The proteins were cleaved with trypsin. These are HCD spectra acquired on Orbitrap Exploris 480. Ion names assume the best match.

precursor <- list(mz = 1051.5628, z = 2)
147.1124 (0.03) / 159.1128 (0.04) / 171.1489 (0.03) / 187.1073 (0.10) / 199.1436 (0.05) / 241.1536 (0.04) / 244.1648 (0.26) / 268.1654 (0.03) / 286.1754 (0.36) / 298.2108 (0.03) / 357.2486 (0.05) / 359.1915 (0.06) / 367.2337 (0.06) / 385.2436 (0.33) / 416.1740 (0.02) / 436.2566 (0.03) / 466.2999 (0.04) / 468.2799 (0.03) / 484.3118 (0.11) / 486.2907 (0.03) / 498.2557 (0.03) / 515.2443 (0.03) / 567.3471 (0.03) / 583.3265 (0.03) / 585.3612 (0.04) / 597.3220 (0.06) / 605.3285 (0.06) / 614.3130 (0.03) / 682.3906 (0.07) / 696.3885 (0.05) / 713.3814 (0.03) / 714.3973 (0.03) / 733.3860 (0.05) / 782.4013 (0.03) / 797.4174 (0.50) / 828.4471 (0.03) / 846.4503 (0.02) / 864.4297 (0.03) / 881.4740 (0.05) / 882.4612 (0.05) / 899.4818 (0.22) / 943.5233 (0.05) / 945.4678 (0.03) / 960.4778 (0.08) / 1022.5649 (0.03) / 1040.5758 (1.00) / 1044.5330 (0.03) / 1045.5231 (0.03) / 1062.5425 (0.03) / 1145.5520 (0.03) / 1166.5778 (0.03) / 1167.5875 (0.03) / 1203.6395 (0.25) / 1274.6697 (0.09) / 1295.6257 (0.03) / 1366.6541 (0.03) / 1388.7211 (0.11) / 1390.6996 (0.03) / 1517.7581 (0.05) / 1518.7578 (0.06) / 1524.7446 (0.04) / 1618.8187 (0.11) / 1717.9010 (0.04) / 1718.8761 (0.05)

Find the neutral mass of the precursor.
2101.111 Da. Working: subtract the proton mass 1.00728 from the m/z, then multiply by 2.

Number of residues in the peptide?
Number of residues: 19.

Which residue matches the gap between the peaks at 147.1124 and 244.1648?
The observed gap, 97.0524, agrees with the residue mass of proline (P), 97.0528.

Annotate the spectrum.
147.1124: y1, 244.1648: y2, 359.1915: y3, 605.3285: y5, 733.3860: y6, 943.5233: y8, 1040.5758: y9, 1203.6395: y10, 1274.6697: y11, 1388.7211: y12, 1517.7581: y13, 1618.8187: y14, 187.1073: b2, 286.1754: b3, 385.2436: b4, 484.3118: b5, 585.3612: b6, 714.3973: b7, 828.4471: b8, 899.4818: b9, 1062.5425: b10, 1022.5649: y9-H2O, 268.1654: b3-H2O, 367.2337: b4-H2O, 466.2999: b5-H2O, 567.3471: b6-H2O, 696.3885: b7-H2O, 881.4740: b9-H2O, 882.4612: b9-NH3, 1044.5330: b10-H2O, 1045.5231: b10-NH3, 159.1128: a2, 357.2486: a4, 171.1489: VV-CO internal, 199.1436: VV internal, 298.2108: VVV internal, 416.1740: TENA internal, 436.2566: PPLQ internal, 583.3265: PPLQF internal, 682.3906: PPLQFV internal, 1518.7578: y13 iso1

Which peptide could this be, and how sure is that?
SVVVVTENAYPPLQFVDPK (high, 99%)

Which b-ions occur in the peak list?
b2, b3, b4, b5, b6, b7, b8, b9 and b10.

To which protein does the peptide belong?
Solute-binding component of ABC transporter (RL4553, Q1MAK1, Rhizobium johnstonii), residues 33 to 51; it is shared, with other genes numbering 14.

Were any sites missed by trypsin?
It has none.